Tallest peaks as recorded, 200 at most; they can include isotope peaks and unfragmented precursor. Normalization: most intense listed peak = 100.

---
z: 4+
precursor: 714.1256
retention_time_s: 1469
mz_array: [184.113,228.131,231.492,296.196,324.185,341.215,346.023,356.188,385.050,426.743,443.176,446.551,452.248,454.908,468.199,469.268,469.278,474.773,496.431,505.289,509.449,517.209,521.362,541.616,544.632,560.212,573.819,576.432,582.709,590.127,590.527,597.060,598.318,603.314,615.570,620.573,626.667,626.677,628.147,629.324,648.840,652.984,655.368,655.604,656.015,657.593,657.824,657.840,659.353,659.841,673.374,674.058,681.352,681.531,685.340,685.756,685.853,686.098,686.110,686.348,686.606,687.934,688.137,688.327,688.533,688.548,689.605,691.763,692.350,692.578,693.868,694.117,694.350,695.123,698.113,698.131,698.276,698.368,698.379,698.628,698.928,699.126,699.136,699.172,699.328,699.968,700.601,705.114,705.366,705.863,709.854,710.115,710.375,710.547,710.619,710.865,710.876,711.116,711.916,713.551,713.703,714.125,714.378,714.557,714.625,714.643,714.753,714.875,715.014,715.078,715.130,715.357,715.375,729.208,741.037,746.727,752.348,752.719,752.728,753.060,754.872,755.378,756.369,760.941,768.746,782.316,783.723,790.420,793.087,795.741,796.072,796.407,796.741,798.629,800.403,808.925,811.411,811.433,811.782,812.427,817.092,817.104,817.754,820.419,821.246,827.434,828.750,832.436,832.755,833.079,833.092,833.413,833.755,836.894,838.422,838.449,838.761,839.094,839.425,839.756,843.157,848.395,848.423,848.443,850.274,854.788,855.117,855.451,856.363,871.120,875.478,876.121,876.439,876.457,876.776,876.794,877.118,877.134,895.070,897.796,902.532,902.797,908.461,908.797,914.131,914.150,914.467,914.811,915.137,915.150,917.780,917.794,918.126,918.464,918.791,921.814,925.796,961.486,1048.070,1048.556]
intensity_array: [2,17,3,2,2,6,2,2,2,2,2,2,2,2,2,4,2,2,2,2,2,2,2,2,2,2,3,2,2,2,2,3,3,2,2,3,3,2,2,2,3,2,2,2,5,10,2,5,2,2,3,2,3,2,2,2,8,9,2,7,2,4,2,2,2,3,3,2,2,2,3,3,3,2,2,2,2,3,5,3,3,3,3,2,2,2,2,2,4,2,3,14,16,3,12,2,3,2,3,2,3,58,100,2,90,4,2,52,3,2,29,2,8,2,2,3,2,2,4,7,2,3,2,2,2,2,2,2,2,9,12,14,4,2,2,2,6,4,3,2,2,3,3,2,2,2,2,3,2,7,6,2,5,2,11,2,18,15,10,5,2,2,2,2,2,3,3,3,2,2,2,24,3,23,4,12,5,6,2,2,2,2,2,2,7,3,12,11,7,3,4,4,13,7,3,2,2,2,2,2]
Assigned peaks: y6^2+ (426.743), y11^2+ (681.352), y12^2+ (754.872), y13^2+ (811.411), y14^2+ (875.478), y15^3+ (626.667), y17^3+ (698.379), y18^3+ (752.728), y20^3+ (838.422), y21^3+ (876.121), y22^3+ (914.131), y22^4+ (685.853), b2 (228.131), b3 (341.215), b4 (469.268), b5 (598.318), b11^2+ (673.374), b13^2+ (790.420), b19^3+ (753.060), b20^3+ (795.741), y10-17^2+ (629.324), b3-17 (324.185), b4-17 (452.248), parent-17^4+ (709.854), parent^4+ (714.125), NLQ internal (356.188), y22^4+ isotope (686.098), y22^4+ isotope (686.110), y22^4+ 2nd isotope (686.348), parent^4+ isotope (714.378), parent^4+ 2nd isotope (714.625), parent^4+ 3rd isotope (714.875), y12^2+ isotope (755.378), b20^3+ isotope (796.072), b20^3+ 2nd isotope (796.407), b20^3+ 3rd isotope (796.741), y20^3+ isotope (838.761), y20^3+ 2nd isotope (839.094), y20^3+ 3rd isotope (839.425), y21^3+ isotope (876.457), y21^3+ 2nd isotope (876.794), y21^3+ 3rd isotope (877.134), y22^3+ isotope (914.467)
Best hit: LNLQEYQSKKLM(+15.99)SEHGVRVQRFF, 0.99
Mods: oxidation on M12
Formula: C127H201N37O36S
Calculated monoisotopic mass: 2852.4756 Da
Bond coverage: 15 of 22
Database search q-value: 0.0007
Protein match: Succinate--CoA ligase [GDP-forming] subunit beta, mitochondrial (Suclg2, Q9Z2I8)
Residues: 39-61
Organism: Mus musculus
Precursor neutral mass: 2852.473 Da
Order not fixed by the main ion series: Q7-S8, E14-V17, R18-V19, R21-F23

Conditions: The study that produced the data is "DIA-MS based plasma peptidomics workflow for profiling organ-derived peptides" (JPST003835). The sample under study is from Mus musculus. Sample details: material: kidney; extract: endogenous peptide extract. The peptides were not produced by a protease digestion step. Analysis was carried out on timsTOF HT.